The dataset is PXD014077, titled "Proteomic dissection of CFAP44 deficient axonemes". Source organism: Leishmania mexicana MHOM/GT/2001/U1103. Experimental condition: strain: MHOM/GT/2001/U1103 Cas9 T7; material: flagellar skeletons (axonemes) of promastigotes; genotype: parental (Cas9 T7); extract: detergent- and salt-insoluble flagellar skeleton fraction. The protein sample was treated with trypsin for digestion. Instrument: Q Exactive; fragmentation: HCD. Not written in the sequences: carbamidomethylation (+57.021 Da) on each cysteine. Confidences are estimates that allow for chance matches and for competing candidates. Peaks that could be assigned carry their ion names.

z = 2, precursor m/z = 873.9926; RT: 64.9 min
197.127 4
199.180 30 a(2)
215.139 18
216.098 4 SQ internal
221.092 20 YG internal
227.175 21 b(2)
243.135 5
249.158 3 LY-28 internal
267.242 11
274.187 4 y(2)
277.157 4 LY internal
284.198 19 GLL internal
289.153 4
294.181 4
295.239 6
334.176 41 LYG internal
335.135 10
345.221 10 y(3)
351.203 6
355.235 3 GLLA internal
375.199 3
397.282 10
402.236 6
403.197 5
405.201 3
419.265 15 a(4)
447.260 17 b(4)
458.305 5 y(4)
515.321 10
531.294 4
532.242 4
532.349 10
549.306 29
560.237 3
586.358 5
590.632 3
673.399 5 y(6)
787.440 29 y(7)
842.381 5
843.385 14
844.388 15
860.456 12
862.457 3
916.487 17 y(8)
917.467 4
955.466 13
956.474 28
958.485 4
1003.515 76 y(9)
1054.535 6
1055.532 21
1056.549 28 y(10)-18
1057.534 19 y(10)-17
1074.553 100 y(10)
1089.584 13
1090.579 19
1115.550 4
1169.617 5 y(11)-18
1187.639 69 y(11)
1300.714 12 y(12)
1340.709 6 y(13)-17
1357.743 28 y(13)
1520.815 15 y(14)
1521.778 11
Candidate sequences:
- LLYGLLASENSQLAVR, probability 99%
PTMs: none
Theoretical neutral mass: 1745.9676 Da
Explained intensity: 64%
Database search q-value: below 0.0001
Protein match: Uncharacterized protein (LMXM_14_0260, E9APL9)
Residues: 566-581
Protein's organism: Leishmania mexicana